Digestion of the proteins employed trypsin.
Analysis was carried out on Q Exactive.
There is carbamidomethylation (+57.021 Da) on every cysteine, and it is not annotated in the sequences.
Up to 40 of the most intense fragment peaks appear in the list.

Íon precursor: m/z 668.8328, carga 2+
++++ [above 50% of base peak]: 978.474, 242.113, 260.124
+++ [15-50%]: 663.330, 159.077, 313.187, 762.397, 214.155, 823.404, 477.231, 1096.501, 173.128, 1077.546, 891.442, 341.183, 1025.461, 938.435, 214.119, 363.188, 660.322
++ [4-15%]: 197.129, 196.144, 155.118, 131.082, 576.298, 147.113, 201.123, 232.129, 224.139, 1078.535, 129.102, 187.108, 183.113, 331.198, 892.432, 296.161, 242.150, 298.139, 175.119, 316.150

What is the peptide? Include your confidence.
TGTVSEVSVNSEK - very high, 99%

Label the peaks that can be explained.
y9 978.474
b3-H2O 242.113
b3 260.124
y6 663.330
b2 159.077
y7 762.397
y4 477.231
internal TV-CO 173.128
y10 1077.546
y8 891.442
b4-H2O 341.183
internal VN 214.119
y3 363.188
prec-NH3^2 660.322
a2 131.082
y5 576.298
y1 147.113
internal TV 201.123
a3 232.129
y1-H2O 129.102
internal VS 187.108
internal TV-H2O 183.113
internal VSE-H2O 298.139
internal VSE 316.150
Probably co-isolated: QLASDGVYQSNR (2+), giving y1 175.119, b2 242.150, b3 313.187, y7 823.404, y8 938.435, y9 1025.461, y10 1096.501